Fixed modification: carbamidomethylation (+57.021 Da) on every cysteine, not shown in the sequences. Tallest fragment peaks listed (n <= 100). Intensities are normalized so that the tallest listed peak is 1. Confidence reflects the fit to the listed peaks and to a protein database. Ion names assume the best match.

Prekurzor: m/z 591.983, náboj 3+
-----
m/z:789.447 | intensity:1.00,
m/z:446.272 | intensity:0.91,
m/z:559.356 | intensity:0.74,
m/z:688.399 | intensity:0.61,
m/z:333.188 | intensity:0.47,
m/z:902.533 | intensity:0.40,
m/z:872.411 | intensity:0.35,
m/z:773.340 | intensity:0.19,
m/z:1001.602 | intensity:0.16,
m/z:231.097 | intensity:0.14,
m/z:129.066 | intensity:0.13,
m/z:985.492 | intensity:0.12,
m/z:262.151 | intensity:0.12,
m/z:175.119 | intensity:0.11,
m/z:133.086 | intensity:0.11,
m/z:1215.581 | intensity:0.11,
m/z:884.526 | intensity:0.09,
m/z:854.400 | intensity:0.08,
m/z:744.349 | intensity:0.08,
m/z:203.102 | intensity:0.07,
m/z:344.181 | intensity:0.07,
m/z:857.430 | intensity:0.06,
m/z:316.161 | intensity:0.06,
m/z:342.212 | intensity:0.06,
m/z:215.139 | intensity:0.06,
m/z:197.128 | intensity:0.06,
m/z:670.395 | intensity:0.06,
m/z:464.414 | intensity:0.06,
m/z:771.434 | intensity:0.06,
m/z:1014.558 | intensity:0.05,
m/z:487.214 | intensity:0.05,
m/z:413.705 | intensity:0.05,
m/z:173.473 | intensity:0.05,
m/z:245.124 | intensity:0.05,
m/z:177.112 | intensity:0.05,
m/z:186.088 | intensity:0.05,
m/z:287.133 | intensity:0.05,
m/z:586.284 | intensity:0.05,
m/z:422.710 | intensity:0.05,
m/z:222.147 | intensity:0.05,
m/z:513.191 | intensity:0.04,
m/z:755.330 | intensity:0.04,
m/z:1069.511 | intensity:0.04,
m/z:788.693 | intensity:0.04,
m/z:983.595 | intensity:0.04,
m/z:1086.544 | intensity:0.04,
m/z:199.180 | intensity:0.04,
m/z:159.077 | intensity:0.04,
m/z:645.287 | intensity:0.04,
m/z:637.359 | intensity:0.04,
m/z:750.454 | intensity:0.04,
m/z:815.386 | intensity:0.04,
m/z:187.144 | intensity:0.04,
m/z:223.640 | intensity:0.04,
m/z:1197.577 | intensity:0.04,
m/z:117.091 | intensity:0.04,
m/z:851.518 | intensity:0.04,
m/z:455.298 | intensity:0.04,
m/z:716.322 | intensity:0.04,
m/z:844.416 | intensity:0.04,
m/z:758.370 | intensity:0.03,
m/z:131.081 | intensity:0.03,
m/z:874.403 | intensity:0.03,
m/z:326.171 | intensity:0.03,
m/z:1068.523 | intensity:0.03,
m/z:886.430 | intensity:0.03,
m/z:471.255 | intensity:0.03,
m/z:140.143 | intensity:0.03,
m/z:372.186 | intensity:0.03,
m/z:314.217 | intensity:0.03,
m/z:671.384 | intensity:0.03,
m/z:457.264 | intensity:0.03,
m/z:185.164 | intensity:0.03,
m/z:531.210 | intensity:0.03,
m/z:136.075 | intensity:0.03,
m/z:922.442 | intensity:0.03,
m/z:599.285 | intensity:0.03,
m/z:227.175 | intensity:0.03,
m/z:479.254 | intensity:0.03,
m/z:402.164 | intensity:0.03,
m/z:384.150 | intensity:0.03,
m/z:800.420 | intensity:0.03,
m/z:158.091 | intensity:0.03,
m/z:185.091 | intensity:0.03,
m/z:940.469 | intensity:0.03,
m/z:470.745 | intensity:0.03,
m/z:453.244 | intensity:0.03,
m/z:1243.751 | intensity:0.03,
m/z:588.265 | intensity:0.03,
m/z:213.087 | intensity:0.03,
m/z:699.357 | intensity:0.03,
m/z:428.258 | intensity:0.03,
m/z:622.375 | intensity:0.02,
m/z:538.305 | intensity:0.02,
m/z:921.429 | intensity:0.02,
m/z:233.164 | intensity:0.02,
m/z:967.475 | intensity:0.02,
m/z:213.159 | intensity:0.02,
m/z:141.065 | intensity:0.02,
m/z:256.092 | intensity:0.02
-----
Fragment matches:
  175.119 y1
  262.151 y2
  333.188 y3
  446.272 y4
  223.640 y4^2
  559.356 y5
  688.399 y6
  789.447 y7
  902.533 y8
  1001.602 y9
  622.375 y10^2
  129.066 b2
  186.088 b3
  287.133 b4
  402.164 b5
  531.210 b6
  773.340 b7
  872.411 b8
  985.492 b9
  1086.544 b10
  1215.581 b11
  800.420 b15^2
  245.124 y2-NH3
  316.161 y3-NH3
  428.258 y4-H2O
  670.395 y6-H2O
  771.434 y7-H2O
  884.526 y8-H2O
  983.595 y9-H2O
  384.150 b5-H2O
  513.191 b6-H2O
  755.330 b7-H2O
  854.400 b8-H2O
  1068.523 b10-H2O
  1069.511 b10-NH3
  1197.577 b11-H2O
  599.285 b11-H2O^2
  158.091 a3
  844.416 a8
  131.081 int(GT-CO)
  141.065 int(GT-H2O)
  159.077 int(GT)
  185.164 int(VL-CO)
  187.144 int(LT-CO)
  197.128 int(LT-H2O)
  199.180 int(II-CO)
  203.102 int(TE-CO)
  213.087 int(TE-H2O)
  213.159 int(VL)
  215.139 int(LT)
  227.175 int(II)
  231.097 int(TE)
  314.217 int(K[GG]V-CO)
  326.171 int(LTE-H2O)
  342.212 int(K[GG]V)
  344.181 int(LTE)
  372.186 int(EK[GG])
  453.244 int(EK[GG]V-H2O)
  455.298 int(K[GG]VL)
  457.264 int(LTEI)
  471.255 int(EK[GG]V)
  487.214 int(DEK[GG])
  586.284 int(DEK[GG]V)
  588.265 int(TDEK[GG])
Top hit: GAGTDEK[GG]VLTEIIASR
Certainty: high, 99%
Not ruled out: none close
Formula: C74H128N22O28
Share of listed intensity explained: 84%
Backbone bonds with an ion: 14 of 15
Source protein: Annexin A5 (Anxa5, P48036)
Taxon: Mus musculus
Neutral mass: 1772.927 Da

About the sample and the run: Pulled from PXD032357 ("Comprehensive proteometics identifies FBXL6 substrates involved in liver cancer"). The biological source of the sample is Mus musculus. Sample details: material: liver tissue; health: hepatocellular carcinoma. Protein cleavage by trypsin. Spectra from Orbitrap Fusion, fragmentation method HCD.